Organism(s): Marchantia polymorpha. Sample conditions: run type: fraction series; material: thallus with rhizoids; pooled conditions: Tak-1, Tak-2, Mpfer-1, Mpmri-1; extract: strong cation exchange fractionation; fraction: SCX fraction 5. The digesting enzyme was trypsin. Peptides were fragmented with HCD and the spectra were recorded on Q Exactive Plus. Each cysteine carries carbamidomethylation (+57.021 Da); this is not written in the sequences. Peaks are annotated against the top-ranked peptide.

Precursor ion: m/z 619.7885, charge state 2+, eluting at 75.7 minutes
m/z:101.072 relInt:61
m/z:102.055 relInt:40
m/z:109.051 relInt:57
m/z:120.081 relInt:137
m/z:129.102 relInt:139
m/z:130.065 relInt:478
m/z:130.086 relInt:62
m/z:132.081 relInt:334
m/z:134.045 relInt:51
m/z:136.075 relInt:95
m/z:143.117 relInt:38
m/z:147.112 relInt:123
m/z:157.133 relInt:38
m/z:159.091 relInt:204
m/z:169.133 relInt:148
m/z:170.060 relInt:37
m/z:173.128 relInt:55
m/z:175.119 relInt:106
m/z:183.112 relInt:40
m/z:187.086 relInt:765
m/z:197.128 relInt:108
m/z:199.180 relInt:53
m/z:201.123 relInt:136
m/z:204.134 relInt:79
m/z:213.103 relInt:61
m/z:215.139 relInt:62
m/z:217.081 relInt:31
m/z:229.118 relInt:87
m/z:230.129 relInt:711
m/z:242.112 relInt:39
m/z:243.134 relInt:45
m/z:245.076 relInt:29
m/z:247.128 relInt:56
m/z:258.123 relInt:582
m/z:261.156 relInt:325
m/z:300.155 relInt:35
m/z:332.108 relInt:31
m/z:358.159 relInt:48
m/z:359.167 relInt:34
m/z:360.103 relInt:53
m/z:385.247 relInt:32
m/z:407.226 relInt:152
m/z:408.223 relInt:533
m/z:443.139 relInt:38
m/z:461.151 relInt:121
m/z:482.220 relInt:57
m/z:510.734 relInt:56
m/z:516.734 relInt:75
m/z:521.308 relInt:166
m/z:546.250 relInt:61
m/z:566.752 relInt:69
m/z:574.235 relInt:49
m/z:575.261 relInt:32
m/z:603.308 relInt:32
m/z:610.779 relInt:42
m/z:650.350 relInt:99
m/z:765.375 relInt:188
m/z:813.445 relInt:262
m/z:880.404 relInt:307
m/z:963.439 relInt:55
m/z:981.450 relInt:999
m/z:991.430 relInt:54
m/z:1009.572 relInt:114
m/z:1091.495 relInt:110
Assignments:
m/z 102.055: imm(E)
m/z 120.081: imm(F)
m/z 129.102: y1-H2O
m/z 130.086: y1-NH3
m/z 147.112: y1
m/z 159.091: imm(W)
m/z 204.134: y2
m/z 215.139: EI-CO internal
m/z 217.081: TD internal
m/z 230.129: a2
m/z 243.134: EI internal
m/z 245.076: DE internal
m/z 258.123: b2
m/z 261.156: y3
m/z 332.108: TDD internal
m/z 358.159: DEI internal
m/z 359.167: b3
m/z 360.103: DDE internal
m/z 408.223: y4
m/z 461.151: TDDE internal
m/z 482.220: y9-H2O 2+
m/z 521.308: y5
m/z 575.261: y10-H2O 2+
m/z 610.779: parent-H2O 2+
m/z 650.350: y6
m/z 765.375: y7
m/z 880.404: y8
m/z 963.439: y9-H2O
m/z 981.450: y9
Likeliest peptide: AWTDDEIFGGK
P(correct): 99%
Mods: none | Chemical formula: C56H79N13O19 | Error: +0.8 ppm | Cleavages seen: 9 of 10 | Neutral mass: 1237.562 Da | Order taken from the database: A1-W2